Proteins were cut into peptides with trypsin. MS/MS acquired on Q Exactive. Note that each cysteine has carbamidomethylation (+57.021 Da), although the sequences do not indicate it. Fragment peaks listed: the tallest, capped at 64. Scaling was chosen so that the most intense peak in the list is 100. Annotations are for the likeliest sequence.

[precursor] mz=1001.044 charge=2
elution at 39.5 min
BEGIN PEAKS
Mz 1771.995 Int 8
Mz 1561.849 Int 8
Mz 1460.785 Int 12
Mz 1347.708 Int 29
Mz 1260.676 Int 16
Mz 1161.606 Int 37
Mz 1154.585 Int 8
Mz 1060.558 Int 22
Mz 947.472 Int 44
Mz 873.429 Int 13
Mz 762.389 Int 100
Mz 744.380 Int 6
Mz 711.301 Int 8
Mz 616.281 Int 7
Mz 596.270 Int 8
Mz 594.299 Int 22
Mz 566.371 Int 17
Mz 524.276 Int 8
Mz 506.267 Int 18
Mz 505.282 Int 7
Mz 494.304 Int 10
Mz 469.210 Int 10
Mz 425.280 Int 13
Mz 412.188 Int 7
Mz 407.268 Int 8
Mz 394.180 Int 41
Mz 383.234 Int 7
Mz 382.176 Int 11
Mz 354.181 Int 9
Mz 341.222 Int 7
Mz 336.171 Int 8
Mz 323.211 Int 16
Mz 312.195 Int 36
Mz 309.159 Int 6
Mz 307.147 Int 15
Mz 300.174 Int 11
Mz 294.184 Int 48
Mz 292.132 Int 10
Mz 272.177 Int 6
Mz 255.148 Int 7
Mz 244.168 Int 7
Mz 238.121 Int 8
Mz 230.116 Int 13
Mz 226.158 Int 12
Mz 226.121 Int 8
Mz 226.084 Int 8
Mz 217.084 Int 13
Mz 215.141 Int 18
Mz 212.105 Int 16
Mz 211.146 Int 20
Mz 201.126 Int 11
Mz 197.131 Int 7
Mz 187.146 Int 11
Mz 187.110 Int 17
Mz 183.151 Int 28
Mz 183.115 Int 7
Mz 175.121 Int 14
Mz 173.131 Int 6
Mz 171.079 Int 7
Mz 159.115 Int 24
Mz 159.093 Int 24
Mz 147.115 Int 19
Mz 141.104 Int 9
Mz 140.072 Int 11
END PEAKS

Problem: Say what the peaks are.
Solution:
y1 147.115
y2 307.147
y3 394.180
y5 594.299
y7 762.389
y9 947.472
y10 1060.558
y11 1161.606
y12 1260.676
y13 1347.708
y14 1460.785
y15 1561.849
y17 1771.995
b2 230.116
y7-H2O 744.380
y8-NH3 873.429
b2-H2O 212.105
b3-H2O 309.159
b5-NH3 524.276
internal SV-CO 159.115
internal LS-CO 173.131
internal LS-H2O 183.115
internal PL-CO 183.151
internal SV 187.110
internal LT-CO 187.146
internal LT-H2O 197.131
internal LS 201.126
internal PL 211.146
internal LT 215.141
internal QP 226.121
internal TPL-H2O 294.184
internal TPL 312.195
internal GQPA 354.181
internal PLTL 425.280
internal PASISC 616.281

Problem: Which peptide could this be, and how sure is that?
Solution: QTPLTLSVTIGQPASISCK (confidence 90%)

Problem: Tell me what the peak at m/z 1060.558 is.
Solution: Ion y10 is the peak at m/z 1060.558: the last 10 residues (IGQPASISCK), charge 1+.

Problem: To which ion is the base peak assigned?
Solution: The ion y7 gives the peak at m/z 762.389; it corresponds to the last 7 residues (PASISCK), charge 1+.

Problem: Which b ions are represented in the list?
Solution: b2.